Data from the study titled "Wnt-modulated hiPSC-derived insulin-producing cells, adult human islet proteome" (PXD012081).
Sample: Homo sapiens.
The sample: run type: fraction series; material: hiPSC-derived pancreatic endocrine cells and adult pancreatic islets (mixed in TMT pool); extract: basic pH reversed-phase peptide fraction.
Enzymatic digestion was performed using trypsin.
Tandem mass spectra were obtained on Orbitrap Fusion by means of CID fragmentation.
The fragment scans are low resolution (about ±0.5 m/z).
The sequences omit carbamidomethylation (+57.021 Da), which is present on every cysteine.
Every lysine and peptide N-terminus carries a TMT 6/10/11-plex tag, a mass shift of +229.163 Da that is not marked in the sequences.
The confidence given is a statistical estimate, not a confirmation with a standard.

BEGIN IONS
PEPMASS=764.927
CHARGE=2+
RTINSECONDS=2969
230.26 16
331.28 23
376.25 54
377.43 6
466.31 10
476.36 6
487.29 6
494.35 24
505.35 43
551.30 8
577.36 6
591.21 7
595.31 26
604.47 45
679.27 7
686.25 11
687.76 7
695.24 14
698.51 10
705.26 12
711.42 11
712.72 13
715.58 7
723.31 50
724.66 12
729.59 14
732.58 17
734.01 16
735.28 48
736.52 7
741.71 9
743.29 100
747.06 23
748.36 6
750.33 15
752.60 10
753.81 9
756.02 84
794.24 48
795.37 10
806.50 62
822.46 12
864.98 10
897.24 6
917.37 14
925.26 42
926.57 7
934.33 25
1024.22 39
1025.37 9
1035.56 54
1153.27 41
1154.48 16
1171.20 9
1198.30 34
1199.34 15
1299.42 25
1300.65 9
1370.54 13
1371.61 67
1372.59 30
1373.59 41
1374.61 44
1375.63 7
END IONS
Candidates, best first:
* TYTQAMVEK | 0.99
Elemental formula: C62[13C]8H115N13[15N]2O20S | Calculated monoisotopic mass: 1527.8373 Da | Intensity explained: 51% | Cleavages seen: 8 of 8 | Protein: Protein FAM151A (FAM151A, Q8WW52) | Protein positions: 222-230 | Neutral mass: 1527.839 Da | Residues the ladder does not order: none
Fragment ions: 376.25 (y1), 505.35 (y2), 604.47 (y3), 735.28 (y4), 806.50 (y5), 934.33 (y6), 1035.56 (y7), 1198.30 (y8), 331.28 (b1), 494.35 (b2), 595.31 (b3), 723.31 (b4), 794.24 (b5), 925.26 (b6), 487.29 (y2-H2O), 917.37 (y6-NH3), 476.36 (b2-H2O), 577.36 (b3-H2O), 705.26 (b4-H2O), 466.31 (a2), 756.02 (precursor-H2O(2+)), 377.43 (y1 M+1), 795.37 (b5 M+1), 1199.34 (y8 M+1)